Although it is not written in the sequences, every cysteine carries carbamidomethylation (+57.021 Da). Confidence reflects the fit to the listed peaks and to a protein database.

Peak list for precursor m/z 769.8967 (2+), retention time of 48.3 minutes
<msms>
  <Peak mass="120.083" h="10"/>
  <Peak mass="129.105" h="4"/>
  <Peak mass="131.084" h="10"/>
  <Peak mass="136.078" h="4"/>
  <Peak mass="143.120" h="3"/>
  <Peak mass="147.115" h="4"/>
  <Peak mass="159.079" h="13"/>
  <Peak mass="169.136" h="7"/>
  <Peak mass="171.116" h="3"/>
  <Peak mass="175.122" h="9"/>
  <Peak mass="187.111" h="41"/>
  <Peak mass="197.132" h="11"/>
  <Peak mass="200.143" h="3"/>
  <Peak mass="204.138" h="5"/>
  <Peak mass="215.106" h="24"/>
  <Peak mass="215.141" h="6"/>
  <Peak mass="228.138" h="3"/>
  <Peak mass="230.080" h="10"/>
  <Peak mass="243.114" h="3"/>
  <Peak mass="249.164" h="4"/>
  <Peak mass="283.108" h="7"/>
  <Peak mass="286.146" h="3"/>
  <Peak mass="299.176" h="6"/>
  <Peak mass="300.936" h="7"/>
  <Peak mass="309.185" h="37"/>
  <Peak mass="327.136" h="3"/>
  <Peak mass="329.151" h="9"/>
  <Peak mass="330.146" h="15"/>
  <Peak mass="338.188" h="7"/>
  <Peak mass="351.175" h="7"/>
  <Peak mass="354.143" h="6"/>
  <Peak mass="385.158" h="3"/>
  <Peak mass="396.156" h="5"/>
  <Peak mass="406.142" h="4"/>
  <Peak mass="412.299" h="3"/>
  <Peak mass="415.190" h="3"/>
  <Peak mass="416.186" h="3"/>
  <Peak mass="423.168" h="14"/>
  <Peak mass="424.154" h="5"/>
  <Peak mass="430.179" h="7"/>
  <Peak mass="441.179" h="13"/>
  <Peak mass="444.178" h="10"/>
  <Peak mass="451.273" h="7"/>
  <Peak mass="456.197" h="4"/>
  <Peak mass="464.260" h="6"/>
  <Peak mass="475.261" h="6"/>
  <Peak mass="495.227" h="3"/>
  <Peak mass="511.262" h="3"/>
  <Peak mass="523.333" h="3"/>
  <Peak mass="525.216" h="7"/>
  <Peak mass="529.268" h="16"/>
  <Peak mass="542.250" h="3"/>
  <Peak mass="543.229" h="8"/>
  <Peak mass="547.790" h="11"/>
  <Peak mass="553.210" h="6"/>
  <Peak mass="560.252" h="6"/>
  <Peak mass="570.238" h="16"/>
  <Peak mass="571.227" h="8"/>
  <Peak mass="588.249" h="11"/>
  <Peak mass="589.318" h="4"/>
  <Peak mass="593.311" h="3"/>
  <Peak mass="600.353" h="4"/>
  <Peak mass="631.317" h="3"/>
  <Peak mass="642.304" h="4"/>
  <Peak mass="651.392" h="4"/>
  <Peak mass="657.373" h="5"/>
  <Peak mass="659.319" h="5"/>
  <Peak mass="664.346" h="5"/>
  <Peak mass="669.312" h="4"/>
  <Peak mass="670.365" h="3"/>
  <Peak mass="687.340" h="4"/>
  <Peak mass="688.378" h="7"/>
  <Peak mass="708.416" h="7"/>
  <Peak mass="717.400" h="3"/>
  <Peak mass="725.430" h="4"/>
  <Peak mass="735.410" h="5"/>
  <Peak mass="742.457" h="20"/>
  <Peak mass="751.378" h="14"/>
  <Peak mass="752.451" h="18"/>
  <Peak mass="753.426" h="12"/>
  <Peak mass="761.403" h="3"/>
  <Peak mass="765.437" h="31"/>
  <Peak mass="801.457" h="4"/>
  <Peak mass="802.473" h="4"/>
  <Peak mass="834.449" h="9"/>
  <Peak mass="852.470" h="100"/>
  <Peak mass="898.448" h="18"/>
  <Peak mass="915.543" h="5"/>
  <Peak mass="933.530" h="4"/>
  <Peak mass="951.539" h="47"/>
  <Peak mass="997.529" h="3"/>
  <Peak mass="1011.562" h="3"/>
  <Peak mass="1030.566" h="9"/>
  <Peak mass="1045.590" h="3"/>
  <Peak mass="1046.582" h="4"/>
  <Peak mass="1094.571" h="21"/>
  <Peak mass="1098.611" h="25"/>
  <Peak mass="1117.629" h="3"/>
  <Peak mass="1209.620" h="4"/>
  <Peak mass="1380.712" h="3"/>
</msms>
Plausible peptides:
#1 SAD[-18.0106]GQFVSGGSILYR, probability 0.85
Modified residues: dehydration on D3
Precursor mass error: +17.1 ppm
Cleavages seen: 10 of 14
Neutral mass: 1537.779 Da
Labelled peaks:
mz,ion
120.083,imm F
131.084,a2
136.078,imm Y
159.079,b2
175.122,y1
283.108,int D[-18.0106]GQ
338.188,y2
423.168,b5-H2O
424.154,b5-NH3
430.179,int D[-18.0106]GQF
441.179,b5
451.273,y3
560.252,a6
570.238,b6-H2O
571.227,b6-NH3
588.249,b6
651.392,y5
669.312,b7-H2O
708.416,y6
765.437,y7
852.470,y8
933.530,y9-H2O
951.539,y9
1098.611,y10
1380.712,y13

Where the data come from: The sample: material: bacterial cells; medium: meat simulation medium; time: exponential growth phase. Cleavage enzyme: trypsin. Mass spectrometer: Q Exactive HF-X. Fragmentation method: HCD.